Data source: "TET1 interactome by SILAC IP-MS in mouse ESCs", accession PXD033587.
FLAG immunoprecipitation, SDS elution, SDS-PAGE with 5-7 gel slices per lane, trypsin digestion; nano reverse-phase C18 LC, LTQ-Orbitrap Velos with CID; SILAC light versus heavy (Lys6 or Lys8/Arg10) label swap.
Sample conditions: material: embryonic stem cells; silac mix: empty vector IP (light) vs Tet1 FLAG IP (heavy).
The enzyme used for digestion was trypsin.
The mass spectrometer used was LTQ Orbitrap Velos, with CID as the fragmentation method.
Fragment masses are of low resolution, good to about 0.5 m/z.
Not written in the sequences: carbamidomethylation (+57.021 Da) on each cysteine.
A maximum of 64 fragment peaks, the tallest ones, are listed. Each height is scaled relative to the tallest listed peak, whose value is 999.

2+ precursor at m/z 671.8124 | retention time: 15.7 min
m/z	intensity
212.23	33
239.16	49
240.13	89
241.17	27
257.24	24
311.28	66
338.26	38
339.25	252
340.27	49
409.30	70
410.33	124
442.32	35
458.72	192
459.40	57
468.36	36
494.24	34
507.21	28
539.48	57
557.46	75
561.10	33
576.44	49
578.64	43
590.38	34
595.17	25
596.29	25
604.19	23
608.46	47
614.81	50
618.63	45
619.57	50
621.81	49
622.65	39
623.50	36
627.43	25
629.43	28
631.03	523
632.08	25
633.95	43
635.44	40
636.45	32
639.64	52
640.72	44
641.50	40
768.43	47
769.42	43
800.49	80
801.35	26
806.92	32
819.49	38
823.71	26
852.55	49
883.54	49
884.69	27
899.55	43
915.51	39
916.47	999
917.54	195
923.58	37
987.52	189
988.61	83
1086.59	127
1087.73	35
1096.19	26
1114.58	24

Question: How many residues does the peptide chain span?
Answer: Residues: 12.

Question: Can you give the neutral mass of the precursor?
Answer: 1341.610 Da, i.e. (m/z − 1.00728) × 2.

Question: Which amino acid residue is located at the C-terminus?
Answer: K (lysine).

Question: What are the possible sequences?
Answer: QQVAPM[Oxidation]DDETGK[Label:13C(6)15N(2)]
Confidence in the match: 0.99
Also possible: none found

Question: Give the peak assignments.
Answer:
ion	m/z
y2	212.23
b2-H2O	239.16
b2-NH3	240.13
b2	257.24
b3-H2O	338.26
b3-NH3	339.25
b4-H2O	409.30
b4-NH3 or y7++	410.33
y4	442.32
y8++	458.72
b5-NH3	507.21
y5	557.46
b7-H2O	768.43
y7	819.49
b8-H2O	883.54
b8-H2O isotope	884.69
y8	916.47
y8 isotope	917.54
y9	987.52
y9 isotope	988.61
y10	1086.59
y10 isotope	1087.73
b10-NH3	1114.58

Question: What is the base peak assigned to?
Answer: At m/z 916.47: y8, corresponding to the last 8 residues (PMDDETGK), charge 1+.

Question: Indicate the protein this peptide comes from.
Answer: Spectrin alpha chain, non-erythrocytic 1 (Sptan1, P16546), residues 958 to 969.

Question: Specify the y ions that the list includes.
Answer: y2, y4, y5, y7, y8, y9 and y10.

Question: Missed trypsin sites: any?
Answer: Missed sites: 0.